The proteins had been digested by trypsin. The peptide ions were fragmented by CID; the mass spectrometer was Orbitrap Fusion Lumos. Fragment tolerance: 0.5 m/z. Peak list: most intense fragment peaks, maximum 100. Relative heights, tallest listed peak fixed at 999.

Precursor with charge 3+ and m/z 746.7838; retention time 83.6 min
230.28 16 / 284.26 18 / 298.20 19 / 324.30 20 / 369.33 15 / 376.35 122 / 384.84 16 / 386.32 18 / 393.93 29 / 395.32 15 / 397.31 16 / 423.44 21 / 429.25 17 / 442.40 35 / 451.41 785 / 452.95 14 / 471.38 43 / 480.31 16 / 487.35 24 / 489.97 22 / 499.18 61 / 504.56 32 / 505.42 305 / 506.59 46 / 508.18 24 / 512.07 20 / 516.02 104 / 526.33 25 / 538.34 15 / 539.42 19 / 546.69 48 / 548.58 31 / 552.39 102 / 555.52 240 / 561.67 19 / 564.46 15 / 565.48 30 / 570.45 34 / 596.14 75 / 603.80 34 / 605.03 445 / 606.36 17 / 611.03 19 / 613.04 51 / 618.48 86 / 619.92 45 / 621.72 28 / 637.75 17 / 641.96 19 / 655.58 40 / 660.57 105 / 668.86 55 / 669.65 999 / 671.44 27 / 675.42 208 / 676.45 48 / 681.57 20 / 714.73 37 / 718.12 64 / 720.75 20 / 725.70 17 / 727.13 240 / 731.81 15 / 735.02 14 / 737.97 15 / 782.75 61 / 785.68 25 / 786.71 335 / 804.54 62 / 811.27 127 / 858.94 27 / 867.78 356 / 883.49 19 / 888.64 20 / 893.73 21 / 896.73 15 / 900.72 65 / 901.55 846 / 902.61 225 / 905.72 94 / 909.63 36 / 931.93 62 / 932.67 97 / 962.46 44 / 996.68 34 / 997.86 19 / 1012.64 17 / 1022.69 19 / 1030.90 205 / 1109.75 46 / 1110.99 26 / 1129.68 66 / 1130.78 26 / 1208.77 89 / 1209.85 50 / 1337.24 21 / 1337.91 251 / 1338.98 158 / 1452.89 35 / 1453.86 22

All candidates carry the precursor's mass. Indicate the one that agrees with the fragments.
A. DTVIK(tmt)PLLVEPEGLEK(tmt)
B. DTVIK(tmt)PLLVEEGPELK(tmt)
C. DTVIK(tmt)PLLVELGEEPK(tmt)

A

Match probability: 99%
Ions assigned:
  669.65 b10 2+
  901.55 y6
  451.41 y6 2+
  605.03 b9 2+
  867.78 b14 2+
  786.71 b5
  505.42 y2
  1337.91 b10
  727.13 y11 2+
  555.52 b8 2+
  902.61 y6 13C
  675.42 y4
  1338.98 b10 13C
  811.27 b13 2+
  376.35 y1
  660.57 b10-H2O 2+
  516.02 y7 2+
  905.72 y12 2+
  1208.77 b9
  618.48 y3
  1129.68 y8
  804.54 y5
  782.75 b12 2+
  1209.85 b9 13C
  676.45 y4 13C
  1109.75 b8
  506.59 y2 13C
  1452.89 y11
  996.68 b7
  565.48 y8 2+
  1130.78 y8 13C
  487.35 y2-H2O
  1453.86 y11 13C
  997.86 b7 13C